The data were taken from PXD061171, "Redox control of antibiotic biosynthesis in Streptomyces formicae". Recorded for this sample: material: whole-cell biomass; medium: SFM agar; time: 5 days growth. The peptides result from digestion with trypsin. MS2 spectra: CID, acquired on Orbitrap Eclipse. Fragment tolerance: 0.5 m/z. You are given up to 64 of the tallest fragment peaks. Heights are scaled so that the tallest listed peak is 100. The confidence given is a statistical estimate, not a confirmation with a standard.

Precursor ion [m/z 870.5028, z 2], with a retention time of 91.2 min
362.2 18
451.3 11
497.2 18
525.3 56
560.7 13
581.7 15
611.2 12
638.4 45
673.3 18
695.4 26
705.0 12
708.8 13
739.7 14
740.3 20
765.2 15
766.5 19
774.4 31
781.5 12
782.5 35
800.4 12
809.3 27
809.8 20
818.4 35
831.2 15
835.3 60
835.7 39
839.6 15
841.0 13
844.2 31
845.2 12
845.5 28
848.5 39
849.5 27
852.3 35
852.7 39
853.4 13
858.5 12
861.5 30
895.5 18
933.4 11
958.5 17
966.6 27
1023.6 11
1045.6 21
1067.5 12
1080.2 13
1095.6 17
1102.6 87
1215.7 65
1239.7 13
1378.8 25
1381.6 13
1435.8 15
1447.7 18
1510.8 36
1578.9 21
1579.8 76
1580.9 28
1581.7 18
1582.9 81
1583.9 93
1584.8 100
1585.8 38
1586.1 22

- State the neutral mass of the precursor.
  That works out to 1738.991 Da: (m/z − 1.00728) × 2.

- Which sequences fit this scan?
  [+304.2071]-GYLGSLATATAAALR
Conf.: near certain

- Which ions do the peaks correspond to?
  y12 at 1102.6, y13 at 1215.7, b2 at 525.3, b3 at 638.4, b5 at 782.5, y8 at 774.4, prec-H2O^2+ at 861.5, y9 at 845.5, b7 at 966.6, b4 at 695.4, y14 at 1378.8, y11 at 1045.6, b6 at 895.5, y7 at 673.3, a2 at 497.2, b1 at 362.2, y10 at 958.5, b10 at 1239.7, b8 at 1067.5

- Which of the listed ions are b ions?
  b1, b2, b3, b4, b5, b6, b7, b8 and b10.

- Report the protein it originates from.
  Transcriptional regulator, TetR family (KY5_3159c, A0A291Q9K3), residues 170 to 184.

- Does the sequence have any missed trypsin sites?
  Zero.